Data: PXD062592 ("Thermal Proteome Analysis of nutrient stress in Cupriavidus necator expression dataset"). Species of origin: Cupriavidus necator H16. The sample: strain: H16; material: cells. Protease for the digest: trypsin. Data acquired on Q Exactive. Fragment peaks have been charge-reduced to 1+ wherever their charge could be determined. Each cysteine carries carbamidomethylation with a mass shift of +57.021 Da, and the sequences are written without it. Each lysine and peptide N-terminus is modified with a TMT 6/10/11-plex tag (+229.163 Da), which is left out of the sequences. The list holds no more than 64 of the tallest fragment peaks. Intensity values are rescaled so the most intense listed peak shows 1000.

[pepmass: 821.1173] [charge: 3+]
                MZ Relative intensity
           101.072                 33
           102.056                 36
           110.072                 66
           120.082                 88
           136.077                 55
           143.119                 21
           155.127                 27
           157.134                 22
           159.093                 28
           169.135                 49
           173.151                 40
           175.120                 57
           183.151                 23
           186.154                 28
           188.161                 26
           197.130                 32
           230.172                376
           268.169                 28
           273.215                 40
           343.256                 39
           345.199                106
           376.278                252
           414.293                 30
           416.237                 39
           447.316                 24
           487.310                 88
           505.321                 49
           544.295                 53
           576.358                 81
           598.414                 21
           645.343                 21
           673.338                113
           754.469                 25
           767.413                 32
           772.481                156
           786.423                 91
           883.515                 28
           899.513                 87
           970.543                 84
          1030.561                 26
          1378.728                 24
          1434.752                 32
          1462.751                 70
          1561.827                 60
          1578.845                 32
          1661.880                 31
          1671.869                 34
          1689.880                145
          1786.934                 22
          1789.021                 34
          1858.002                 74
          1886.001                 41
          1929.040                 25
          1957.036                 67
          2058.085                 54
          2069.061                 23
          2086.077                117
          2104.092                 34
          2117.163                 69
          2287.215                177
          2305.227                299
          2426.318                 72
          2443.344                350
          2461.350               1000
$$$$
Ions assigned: none
ID: unassigned
Neutral mass: 2460.330 Da